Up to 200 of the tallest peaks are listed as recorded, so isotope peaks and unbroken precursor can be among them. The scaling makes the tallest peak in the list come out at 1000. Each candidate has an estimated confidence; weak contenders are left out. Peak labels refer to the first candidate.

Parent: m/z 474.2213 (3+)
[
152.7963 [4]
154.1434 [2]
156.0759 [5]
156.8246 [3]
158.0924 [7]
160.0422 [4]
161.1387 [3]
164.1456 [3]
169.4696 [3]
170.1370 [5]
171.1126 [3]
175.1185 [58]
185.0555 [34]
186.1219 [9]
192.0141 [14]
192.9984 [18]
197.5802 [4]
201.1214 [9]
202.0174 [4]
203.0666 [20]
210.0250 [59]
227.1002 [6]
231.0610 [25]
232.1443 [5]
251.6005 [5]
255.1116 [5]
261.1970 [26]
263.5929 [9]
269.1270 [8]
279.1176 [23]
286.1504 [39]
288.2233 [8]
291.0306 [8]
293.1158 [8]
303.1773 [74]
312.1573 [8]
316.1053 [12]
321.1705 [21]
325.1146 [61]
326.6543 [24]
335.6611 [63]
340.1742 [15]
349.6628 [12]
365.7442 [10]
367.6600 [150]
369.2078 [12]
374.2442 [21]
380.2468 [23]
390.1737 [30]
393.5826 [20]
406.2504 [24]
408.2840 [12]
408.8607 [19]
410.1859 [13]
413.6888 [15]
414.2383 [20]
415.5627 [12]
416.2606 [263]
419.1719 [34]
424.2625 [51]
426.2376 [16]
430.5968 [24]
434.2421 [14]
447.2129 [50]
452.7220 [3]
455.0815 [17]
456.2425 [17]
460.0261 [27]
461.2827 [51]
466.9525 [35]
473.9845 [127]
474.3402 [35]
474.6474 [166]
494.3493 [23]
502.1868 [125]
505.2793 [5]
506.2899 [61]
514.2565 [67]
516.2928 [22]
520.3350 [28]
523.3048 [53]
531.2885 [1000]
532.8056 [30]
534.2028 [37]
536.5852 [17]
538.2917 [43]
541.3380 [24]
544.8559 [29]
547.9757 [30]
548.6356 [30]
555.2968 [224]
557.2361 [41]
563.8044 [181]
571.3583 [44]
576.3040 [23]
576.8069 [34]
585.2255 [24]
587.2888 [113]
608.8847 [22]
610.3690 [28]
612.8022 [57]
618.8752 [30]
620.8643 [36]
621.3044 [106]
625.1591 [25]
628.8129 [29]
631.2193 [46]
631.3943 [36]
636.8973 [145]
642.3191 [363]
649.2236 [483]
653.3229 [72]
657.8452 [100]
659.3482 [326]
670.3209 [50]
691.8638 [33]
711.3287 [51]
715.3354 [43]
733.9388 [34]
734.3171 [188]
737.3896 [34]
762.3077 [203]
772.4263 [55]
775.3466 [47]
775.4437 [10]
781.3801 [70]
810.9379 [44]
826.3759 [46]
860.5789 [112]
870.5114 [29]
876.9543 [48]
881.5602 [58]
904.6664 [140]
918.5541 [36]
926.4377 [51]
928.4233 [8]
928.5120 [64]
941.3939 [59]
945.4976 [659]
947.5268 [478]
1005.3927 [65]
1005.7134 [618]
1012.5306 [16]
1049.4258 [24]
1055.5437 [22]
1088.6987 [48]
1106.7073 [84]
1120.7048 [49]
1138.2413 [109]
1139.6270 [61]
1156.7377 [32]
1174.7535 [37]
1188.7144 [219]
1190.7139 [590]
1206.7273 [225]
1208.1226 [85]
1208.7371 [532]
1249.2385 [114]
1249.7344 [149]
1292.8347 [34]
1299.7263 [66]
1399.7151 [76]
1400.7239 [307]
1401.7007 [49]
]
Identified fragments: [(175.1185, "y1 +R"), (303.1773, "y2 +Q"), (416.2606, "y3 +I"), (531.2885, "y4 +D"), (659.3482, "y5 +Q"), (772.4263, "y6 +L"), (538.2917, "y8++ +RM[+15.9949]"), (231.0610, "b2 +DD"), (502.1868, "b4 +DR"), (251.6005, "b4++"), (649.2236, "b5 +M[+15.9949]"), (325.1146, "b5++"), (762.3077, "b6 +L"), (1005.3927, "b8 +QD"), (158.0924, "y1-NH3"), (286.1504, "y2-NH3"), (514.2565, "y4-NH3"), (642.3191, "y5-NH3"), (321.1705, "y5-H2O++"), (506.2899, "y8-CH4SO++"), (587.2888, "y9-NH3++"), (585.2255, "b5-CH4SO"), (631.2193, "b5-H2O"), (941.3939, "b8-CH4SO"), (203.0666, "a2"), (734.3171, "a6"), (419.1719, "DRM[+15.9949] internal")]
Sequence: DDDRM[+15.9949]LQDIQR (almost certain, 99%)
Chemical formula: C55H93N19O23S; Calculated monoisotopic mass: 1419.6412 Da; Precursor error: +0.6 ppm; Cleavages seen: 9 of 10; Protein: RNA helicase (LOC112284369, A9SY53); Species: Physcomitrium patens; Measured neutral mass: 1419.642 Da; Residues the ladder does not order: none

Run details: organism=Physcomitrium patens. Peptides were produced with trypsin as the protease. MS instrument: LTQ Orbitrap Velos.